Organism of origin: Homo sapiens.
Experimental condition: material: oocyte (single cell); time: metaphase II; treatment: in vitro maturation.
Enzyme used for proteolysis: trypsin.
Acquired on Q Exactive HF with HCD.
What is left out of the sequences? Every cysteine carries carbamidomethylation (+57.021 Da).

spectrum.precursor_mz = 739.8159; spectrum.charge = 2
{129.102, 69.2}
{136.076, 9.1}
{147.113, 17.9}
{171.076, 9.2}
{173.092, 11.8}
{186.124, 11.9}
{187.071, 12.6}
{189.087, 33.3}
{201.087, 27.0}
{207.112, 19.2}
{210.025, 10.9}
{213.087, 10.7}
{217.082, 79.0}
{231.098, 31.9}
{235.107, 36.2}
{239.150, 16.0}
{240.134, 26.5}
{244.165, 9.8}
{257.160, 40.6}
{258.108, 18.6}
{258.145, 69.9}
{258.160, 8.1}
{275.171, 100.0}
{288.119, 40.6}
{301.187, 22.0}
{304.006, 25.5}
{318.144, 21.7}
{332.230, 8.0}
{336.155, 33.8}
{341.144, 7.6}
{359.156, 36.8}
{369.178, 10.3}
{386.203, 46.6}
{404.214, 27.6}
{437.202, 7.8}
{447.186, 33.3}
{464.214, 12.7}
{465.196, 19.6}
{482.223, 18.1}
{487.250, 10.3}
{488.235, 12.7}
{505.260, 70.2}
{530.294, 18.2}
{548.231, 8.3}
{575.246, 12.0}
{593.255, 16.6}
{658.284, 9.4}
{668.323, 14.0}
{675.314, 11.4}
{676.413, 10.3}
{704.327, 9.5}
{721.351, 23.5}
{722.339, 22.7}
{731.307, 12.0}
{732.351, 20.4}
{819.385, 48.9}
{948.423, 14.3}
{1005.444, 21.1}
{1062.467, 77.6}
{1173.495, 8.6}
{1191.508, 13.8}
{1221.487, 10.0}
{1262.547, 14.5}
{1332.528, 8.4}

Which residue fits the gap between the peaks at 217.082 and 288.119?
Taking the difference yields 71.037, in agreement with alanine (A), residue mass 71.037.

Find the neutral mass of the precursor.
Multiplying (m/z − 1.00728) by 2 gives a neutral mass of 1477.617 Da.

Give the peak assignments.
217.08 [b2] | 1062.47 [y11] | 129.10 [y1-H2O] | 819.39 [y8] | 288.12 [b3] | 189.09 [a2] | 301.19 [y3] | 1005.44 [y10] | 732.35 [y7] | 258.11 [internal AEG] | 530.29 [y5] | 147.11 [y1] | 1262.55 [y13] | 948.42 [y9] | 1191.51 [y12] | 731.31 [parent-NH3²⁺] | 244.17 [y2] | 1173.50 [y12-H2O] | 1332.53 [b14]

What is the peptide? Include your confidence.
  SEAEGGESSDTQGPK | confident, 99%

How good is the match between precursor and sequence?
+0.3 ppm, based on a calculated m/z of 739.8157.